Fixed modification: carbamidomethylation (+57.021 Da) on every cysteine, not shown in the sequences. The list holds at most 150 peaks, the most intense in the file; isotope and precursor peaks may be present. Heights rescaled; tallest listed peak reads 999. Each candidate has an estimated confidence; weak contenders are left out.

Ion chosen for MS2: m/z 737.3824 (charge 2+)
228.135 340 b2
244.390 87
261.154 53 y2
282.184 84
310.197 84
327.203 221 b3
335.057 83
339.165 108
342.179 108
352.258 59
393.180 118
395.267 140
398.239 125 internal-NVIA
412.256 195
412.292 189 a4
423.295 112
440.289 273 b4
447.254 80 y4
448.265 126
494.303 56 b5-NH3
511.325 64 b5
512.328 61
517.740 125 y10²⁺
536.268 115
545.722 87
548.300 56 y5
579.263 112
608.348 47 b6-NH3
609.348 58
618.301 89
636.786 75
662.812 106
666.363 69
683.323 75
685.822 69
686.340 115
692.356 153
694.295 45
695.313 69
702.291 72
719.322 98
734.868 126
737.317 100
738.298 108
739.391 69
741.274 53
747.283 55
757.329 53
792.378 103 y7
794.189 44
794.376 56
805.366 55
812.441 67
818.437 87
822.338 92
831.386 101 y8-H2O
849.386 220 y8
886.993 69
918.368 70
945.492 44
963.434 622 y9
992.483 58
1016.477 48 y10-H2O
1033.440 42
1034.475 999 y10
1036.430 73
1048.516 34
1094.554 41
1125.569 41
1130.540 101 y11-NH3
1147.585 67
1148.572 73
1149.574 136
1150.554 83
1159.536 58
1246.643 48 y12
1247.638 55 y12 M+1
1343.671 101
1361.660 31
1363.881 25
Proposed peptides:
1. LNVIANGEDTSVNK (prob. 99%)
Elemental formula: C61H104N18O24
Calculated mass: 1472.7471 Da
Precursor mass error: +2.1 ppm
Explained intensity: 45%
Bond coverage: 9 of 13
Measured neutral mass: 1472.750 Da
Order taken from the database: L1-N2, E8-D9, S11-V12, N13-K14

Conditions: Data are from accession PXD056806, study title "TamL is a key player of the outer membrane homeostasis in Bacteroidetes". Species: Flavobacterium johnsoniae. Digested with trypsin. Instrument: timsTOF Pro.